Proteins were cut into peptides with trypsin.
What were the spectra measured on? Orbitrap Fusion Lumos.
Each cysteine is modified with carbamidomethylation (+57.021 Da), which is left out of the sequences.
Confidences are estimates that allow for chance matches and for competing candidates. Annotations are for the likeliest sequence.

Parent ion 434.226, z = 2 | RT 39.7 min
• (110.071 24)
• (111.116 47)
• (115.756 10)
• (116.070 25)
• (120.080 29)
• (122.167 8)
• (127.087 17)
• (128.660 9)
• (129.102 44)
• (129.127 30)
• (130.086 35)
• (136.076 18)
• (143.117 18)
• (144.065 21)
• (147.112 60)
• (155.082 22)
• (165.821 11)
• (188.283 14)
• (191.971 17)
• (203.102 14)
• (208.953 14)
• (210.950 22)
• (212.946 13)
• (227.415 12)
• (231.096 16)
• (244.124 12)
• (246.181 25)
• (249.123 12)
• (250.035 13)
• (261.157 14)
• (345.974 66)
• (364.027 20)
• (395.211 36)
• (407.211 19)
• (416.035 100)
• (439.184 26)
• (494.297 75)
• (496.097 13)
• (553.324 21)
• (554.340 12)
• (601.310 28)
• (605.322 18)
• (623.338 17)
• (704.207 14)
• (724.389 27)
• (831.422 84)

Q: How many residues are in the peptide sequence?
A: 7 residues.

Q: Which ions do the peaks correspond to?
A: 494.30: y4, 147.11: y1, 129.10: y1-H2O, 130.09: y1-NH3, 120.08: imm. F, 724.39: y6, 116.07: a1, 246.18: y2, 144.07: b1, 623.34: y5

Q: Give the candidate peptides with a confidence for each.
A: [+42.0106]-TTETFVK
Confidence: 0.99